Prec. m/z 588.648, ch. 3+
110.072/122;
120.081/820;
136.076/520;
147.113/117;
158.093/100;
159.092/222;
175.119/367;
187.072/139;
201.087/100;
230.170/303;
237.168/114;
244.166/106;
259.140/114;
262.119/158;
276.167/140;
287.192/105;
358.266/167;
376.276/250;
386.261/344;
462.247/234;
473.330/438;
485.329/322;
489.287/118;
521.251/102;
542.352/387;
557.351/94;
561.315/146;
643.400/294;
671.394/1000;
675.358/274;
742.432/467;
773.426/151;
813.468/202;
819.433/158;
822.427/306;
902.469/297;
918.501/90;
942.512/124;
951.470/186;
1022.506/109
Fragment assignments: y1 +R = 175.119, y2 +T = 276.167, y3 +W = 462.247, y4 +V = 561.315, y5 +N = 675.358, y6 +F = 822.427, y7 +E = 951.470, y8 +A = 1022.506, b1 +(tmt)-G = 287.192, b2 +V = 386.261, b3 +V = 485.329, b4 +G = 542.352, b5 +E = 671.394, b6 +A = 742.432, b7 +A = 813.468, b8 +E = 942.512, y1-NH3 = 158.093, y2-NH3 = 259.140, a2 = 358.266, a5 = 643.400, int(GE) = 187.072, int(EA) = 201.087, int(FN) = 262.119, imm(F) = 120.081, imm(W) = 159.092, intact tag = 230.170
ID: (tmt)-GVVGEAAEFNVWTR (prob. 99%)
Chemical formula: C77[13C]4H123N20[15N]O23 | Monoisotopic mass: 1762.9205 Da | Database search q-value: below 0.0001 | Precursor neutral mass: 1762.922 Da | Residues the ladder does not order: none

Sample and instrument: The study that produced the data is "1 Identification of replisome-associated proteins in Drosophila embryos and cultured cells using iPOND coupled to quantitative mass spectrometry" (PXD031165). Organism(s): Drosophila melanogaster. Recorded for this sample: extract: iPOND streptavidin pull-down of EdU-labelled nascent chromatin; multiplexed conditions: EdU pulse and thymidine chase replicates. For digestion, trypsin was used. Tandem mass spectra were obtained by HCD.